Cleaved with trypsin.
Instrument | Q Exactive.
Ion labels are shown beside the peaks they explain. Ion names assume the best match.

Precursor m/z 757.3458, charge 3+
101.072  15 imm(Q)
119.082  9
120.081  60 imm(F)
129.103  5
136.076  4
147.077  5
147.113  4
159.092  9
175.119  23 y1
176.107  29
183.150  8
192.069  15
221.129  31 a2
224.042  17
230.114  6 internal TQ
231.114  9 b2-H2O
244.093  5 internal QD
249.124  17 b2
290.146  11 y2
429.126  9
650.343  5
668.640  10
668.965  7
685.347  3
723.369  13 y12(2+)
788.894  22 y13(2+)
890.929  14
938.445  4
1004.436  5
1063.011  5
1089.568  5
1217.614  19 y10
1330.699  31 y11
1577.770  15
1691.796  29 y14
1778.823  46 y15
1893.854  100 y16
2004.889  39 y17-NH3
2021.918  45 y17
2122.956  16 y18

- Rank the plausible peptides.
  FTQDSDMDLSAEIERLEDR
Certainty: 99%

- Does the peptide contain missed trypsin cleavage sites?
  1 (after R15).

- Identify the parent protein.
  Acetyl-coenzyme A carboxylase carboxyl transferase subunit alpha (accA, O34847), residues 24 to 42.

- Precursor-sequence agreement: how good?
  The deviation from the calculated m/z of 757.3462 is -0.6 ppm.